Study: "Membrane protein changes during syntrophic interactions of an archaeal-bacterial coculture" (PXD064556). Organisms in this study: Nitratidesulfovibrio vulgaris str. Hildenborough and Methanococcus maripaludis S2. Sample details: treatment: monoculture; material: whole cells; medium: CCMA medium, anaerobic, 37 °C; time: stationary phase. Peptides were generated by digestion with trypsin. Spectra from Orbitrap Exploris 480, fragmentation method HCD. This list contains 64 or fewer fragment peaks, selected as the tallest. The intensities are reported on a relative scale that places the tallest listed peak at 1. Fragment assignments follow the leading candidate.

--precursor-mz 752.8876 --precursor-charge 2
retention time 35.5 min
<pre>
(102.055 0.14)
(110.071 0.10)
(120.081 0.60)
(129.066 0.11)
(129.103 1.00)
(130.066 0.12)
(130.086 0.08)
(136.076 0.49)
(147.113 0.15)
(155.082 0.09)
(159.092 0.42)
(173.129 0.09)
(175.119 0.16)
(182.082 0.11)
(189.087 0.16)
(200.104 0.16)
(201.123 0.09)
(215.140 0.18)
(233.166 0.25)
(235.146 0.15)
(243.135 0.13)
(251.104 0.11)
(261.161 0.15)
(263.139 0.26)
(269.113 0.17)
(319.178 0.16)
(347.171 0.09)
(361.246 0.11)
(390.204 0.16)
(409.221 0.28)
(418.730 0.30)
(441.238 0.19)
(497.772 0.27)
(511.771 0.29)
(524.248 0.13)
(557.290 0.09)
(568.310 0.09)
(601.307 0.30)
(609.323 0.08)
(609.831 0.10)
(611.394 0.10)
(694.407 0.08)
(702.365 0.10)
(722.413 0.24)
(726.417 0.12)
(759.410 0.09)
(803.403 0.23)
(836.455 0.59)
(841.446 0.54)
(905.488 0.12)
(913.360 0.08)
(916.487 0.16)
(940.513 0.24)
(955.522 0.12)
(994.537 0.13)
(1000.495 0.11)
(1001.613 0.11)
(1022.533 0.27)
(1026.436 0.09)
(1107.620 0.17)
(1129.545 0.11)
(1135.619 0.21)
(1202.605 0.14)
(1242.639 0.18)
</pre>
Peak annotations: y1 = 182.082, y2 = 269.113, b3 = 441.238, b5 = 609.323, b6 = 722.413, b7 = 836.455, b7++ = 418.730, b8 = 1022.533, b8++ = 511.771, b9 = 1135.619, b9++ = 568.310, y2-H2O = 251.104, b10-H2O++ = 609.831, a8 = 994.537, a9 = 1107.620, Imm-H = 110.071, Imm-F = 120.081, Imm-Y = 136.076, Imm-W = 159.092
Peptide candidates: {"RHFPAINWLTSY": 0.99}
PTMs: none | Chemical formula: C72H101N19O17 | Share of listed intensity explained: 38% | Cleavages seen: 8 of 11 | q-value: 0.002 | Species: Methanococcus maripaludis | Peptide ends: one end was not made by the enzyme